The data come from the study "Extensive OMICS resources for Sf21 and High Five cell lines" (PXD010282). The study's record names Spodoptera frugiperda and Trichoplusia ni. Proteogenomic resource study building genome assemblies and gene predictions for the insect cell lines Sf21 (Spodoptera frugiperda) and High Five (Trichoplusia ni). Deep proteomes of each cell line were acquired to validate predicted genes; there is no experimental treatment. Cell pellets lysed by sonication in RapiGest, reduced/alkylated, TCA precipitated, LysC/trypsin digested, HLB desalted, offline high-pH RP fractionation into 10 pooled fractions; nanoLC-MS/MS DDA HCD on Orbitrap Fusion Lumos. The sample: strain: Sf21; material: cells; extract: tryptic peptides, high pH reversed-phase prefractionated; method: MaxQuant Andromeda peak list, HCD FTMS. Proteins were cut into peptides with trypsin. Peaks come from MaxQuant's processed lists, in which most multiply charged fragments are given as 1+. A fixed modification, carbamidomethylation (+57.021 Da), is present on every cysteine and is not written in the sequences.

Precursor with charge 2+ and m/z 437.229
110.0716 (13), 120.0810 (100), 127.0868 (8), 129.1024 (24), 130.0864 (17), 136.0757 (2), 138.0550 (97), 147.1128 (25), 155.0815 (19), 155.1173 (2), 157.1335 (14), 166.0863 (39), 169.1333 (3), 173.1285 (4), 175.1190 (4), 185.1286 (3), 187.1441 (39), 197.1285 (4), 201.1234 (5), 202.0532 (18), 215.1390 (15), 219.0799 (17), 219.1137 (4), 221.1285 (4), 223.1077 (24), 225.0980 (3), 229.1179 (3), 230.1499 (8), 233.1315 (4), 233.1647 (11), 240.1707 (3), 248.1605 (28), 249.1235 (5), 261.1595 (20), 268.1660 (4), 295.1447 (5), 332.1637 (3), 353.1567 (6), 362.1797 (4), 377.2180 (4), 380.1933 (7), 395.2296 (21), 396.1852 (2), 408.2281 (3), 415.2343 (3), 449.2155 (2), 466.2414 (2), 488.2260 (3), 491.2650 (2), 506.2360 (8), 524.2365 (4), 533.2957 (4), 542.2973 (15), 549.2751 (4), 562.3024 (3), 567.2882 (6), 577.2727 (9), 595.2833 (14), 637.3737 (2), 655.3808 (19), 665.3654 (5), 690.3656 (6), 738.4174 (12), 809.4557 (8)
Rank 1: AM(+15.99)LFFTK (0.99)
Modifications: oxidation on M2 | Explained intensity: 42% | Backbone bonds with an ion: 5 of 6 | Observed mass: 872.443 Da | Residues whose order the peaks leave open: A1-M2
Assigned peaks: immonium F at 120.08 | y1-H2O at 129.10 | y1-NH3 at 130.09 | y1 at 147.11 | b2-CH4SO at 155.08 | b2 at 219.08 | y2-H2O at 230.15 | y2 at 248.16 | b3-CH4SO at 268.17 | b3 at 332.16 | y3-H2O at 377.22 | y3 at 395.23 | int. LFF at 408.23 | b4-CH4SO at 415.23 | y4 at 542.30 | b5-CH4SO at 562.30 | y5-H2O at 637.37 | y5 at 655.38 | y6-CH4SO at 738.42